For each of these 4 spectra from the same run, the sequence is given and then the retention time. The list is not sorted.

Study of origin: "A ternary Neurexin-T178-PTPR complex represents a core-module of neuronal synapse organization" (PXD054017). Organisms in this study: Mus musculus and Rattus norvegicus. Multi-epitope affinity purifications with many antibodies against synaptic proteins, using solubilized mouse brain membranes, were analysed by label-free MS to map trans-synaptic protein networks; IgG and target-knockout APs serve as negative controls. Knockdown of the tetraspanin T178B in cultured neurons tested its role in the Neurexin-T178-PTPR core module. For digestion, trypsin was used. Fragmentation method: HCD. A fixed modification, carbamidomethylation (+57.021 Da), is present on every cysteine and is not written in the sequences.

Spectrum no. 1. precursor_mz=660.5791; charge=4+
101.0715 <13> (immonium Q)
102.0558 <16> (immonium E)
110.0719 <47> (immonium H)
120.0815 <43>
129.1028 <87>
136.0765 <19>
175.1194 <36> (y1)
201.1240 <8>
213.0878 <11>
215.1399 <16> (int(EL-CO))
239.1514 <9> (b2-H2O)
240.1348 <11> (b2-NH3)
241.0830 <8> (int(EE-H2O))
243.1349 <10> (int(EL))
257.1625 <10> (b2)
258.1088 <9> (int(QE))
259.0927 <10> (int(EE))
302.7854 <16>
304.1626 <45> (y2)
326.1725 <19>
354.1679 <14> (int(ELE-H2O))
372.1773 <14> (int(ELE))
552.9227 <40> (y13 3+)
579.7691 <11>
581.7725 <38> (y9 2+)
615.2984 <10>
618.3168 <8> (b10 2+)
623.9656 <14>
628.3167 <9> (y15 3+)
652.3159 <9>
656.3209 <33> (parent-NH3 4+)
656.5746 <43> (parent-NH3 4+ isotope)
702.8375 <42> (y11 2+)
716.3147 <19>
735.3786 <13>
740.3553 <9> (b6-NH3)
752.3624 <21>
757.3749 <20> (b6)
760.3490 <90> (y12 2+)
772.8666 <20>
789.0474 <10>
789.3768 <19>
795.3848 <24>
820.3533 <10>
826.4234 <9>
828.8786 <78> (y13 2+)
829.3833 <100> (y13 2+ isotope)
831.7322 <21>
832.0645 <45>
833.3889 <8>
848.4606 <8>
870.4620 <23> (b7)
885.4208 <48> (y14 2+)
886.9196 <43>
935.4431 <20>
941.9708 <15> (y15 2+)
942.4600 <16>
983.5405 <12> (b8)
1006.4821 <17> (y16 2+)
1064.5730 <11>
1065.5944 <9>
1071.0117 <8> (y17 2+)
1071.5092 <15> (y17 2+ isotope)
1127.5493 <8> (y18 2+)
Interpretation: KQELEEILHDLESRVEEEEER (confidence 99%)
RT: 70.9 min

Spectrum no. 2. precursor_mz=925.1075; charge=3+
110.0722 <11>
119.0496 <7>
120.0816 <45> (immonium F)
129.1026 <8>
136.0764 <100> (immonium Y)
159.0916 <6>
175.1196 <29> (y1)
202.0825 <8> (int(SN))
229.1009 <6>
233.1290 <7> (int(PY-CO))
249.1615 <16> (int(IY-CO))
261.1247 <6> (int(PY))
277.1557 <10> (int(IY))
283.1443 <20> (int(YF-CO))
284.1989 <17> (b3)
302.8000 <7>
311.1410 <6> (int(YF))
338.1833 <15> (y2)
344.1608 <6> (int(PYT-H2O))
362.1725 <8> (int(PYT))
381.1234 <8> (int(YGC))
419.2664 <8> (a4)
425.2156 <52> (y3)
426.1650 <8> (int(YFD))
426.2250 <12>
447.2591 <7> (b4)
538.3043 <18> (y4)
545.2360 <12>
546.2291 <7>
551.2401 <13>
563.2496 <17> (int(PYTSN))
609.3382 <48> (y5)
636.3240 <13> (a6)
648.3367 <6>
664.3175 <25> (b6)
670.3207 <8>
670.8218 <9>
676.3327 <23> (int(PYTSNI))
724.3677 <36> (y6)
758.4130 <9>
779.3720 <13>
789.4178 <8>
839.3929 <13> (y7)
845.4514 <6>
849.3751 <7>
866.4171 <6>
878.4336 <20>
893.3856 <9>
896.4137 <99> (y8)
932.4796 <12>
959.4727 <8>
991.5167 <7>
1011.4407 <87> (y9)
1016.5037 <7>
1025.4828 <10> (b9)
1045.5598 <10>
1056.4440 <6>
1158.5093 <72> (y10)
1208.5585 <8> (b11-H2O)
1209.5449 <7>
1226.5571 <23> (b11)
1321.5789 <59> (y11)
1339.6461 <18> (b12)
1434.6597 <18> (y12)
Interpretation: LGIYGCPYTSNILYFDGDDAISYR (confidence 99%)
RT: 70.8 min

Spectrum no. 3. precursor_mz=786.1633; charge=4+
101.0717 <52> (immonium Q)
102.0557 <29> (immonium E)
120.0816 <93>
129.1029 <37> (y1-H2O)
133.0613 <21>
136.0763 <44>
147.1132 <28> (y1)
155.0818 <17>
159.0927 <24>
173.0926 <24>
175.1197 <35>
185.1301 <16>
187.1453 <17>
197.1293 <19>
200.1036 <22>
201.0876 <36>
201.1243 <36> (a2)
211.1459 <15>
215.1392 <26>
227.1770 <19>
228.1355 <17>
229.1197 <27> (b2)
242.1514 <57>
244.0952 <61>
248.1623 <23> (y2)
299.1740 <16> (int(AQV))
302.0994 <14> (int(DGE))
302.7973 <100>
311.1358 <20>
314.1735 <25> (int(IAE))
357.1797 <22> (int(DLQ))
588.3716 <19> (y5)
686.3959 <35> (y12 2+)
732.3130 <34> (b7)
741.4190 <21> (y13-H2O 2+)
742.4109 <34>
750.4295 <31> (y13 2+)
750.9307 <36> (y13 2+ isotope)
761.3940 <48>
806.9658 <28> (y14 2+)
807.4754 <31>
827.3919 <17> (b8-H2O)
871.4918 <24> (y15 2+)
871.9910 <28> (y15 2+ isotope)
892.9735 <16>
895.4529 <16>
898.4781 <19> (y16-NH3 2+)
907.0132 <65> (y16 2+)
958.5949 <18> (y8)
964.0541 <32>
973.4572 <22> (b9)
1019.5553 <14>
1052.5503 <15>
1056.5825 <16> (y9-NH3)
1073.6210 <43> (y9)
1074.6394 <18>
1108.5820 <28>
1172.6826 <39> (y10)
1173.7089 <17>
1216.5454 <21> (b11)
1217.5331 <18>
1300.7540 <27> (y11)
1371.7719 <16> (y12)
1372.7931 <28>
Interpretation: LDGETTDLQDQIAELQAQVDELKVQLTK (confidence 99%)
RT: 76.5 min

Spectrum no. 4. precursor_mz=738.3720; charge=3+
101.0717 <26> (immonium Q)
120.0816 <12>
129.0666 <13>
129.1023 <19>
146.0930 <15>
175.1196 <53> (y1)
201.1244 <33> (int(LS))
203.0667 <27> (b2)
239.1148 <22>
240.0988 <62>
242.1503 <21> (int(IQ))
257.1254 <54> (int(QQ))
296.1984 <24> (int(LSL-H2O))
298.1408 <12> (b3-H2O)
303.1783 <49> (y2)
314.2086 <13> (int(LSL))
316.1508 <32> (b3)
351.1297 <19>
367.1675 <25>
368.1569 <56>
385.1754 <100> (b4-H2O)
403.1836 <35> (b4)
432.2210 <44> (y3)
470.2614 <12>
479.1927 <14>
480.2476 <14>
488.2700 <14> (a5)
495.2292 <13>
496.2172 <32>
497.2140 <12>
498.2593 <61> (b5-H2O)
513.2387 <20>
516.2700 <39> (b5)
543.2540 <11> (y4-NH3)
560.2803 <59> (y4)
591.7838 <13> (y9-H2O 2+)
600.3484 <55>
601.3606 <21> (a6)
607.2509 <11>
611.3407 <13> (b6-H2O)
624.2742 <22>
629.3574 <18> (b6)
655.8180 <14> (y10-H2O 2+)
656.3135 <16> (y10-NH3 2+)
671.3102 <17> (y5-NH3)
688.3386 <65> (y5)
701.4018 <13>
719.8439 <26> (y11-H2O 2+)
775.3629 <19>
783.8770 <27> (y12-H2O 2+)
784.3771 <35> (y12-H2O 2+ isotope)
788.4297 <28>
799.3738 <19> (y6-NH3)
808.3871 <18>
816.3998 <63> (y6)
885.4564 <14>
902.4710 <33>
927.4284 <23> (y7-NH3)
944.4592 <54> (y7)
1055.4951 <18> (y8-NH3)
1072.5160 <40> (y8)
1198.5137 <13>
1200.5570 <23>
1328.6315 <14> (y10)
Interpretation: SDLSLIQQQQQQQQQEQR (confidence 99%)
RT: 40.3 min